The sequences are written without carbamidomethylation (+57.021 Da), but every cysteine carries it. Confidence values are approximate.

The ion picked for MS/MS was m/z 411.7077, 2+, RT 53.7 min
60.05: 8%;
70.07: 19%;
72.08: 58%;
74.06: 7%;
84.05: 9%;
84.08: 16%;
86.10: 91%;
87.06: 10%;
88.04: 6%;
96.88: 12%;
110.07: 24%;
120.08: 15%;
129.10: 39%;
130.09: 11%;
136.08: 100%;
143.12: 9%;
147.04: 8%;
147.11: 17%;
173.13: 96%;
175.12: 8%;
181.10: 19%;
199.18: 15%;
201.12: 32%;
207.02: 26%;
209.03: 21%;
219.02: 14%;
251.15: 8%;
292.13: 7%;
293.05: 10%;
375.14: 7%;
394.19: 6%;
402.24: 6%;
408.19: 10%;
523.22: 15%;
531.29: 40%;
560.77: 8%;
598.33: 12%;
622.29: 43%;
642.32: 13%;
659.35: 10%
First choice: SLVDCTK (highly likely)
Modifications: only the fixed ones
Molecular formula: C33H59N9O13S
Calculated monoisotopic mass: 821.3953 Da
Mass error: +6.7 ppm
Explained intensity: 51%
Cleavages seen: 4 of 6
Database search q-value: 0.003
Protein: CCR4-Not complex 3'-5'-exoribonuclease subunit Ccr4 (CCR4, P31384)
Residues: 238-244
Observed mass: 821.401 Da
Residues whose order the peaks leave open: S1-L2, C5-T6
Peak labels:
ion	m/z
a2	173.13
imm(L/I)	86.10
imm(V)	72.08
y5	622.29
y1-H2O	129.10
b2	201.12
y1	147.11
imm(K-NH3)	84.08
y4	523.22
y1-NH3	130.09
y3	408.19
a1	60.05
VDC internal	375.14
imm(T)	74.06
imm(D)	88.04

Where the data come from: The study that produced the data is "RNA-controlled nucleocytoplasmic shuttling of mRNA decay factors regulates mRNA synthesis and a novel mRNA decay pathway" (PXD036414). The sample was taken from Saccharomyces cerevisiae. Conditions of this sample: treatment: anti-FLAG pull-down (bait Xrn1-FLAG); extract: SDS-PAGE in-gel tryptic digest. The sample was digested using trypsin. Which instrument and fragmentation? Q Exactive and HCD.